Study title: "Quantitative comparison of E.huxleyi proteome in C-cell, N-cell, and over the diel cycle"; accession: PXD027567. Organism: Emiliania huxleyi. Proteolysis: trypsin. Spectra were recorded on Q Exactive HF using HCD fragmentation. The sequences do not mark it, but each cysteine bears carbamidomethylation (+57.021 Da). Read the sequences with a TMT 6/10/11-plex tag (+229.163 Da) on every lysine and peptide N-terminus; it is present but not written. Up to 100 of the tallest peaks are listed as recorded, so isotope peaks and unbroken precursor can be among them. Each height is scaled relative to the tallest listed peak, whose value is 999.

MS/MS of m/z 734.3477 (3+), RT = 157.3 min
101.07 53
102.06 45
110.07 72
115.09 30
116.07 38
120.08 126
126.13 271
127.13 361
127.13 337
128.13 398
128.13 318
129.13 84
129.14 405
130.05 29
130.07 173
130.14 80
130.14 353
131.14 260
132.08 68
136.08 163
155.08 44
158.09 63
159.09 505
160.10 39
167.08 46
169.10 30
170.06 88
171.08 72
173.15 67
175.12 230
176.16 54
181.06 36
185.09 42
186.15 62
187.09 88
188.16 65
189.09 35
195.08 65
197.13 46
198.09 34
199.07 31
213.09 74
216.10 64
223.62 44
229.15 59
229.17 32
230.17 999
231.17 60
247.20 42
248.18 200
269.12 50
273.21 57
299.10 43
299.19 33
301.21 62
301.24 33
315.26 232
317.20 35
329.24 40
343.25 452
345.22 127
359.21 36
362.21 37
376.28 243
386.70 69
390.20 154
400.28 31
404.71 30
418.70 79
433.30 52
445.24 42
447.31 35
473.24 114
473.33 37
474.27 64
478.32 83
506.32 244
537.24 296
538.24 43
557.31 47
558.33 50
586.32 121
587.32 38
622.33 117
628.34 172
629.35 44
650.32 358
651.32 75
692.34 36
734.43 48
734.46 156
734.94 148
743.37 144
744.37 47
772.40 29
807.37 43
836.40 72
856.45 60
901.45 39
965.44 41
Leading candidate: CM(+15.99)LWETSQLDAM(+15.99)EGIR (99%)
Modified residues: oxidation on M2 and oxidation on M12 | Intensity explained: 61% | Bonds covered: 10 of 15 | Protein: Citrate synthase (EMIHUDRAFT_467883, R1FBN4) | Organism: Emiliania huxleyi | Stretches of unproven order: T6-L9, A11-M12, G14-I15
Interpreted peaks: 230.17 = whole tag, 159.09 = Imm-W, 129.14 = tag reporter, 128.13 = tag reporter, 127.13 = tag reporter, 650.32 = b3, 130.14 = tag reporter, 127.13 = tag reporter, 128.13 = tag reporter, 537.24 = b2, 126.13 = tag reporter, 131.14 = tag reporter, 175.12 = y1, 628.34 = y6-CH4SO, 390.20 = b1, 743.37 = y7-CH4SO, 345.22 = y3, 586.32 = b3-CH4SO, 622.33 = a3, 473.24 = b2-CH4SO, 129.13 = tag reporter, 130.14 = tag reporter, 651.32 = b3 isotope, 836.40 = b4, 474.27 = y4, 158.09 = y1-NH3, 231.17 = whole tag isotope, 856.45 = y8-CH4SO, 101.07 = Imm-Q, 557.31 = y5-CH4SO, 744.37 = y7-CH4SO isotope, 102.06 = Imm-E, 629.35 = y6-CH4SO isotope, 538.24 = b2 isotope, 807.37 = y7, 965.44 = b5, 160.10 = Imm-W isotope, 901.45 = b5-CH4SO, 587.32 = b3-CH4SO isotope, 362.21 = a1, 692.34 = y6, 772.40 = b4-CH4SO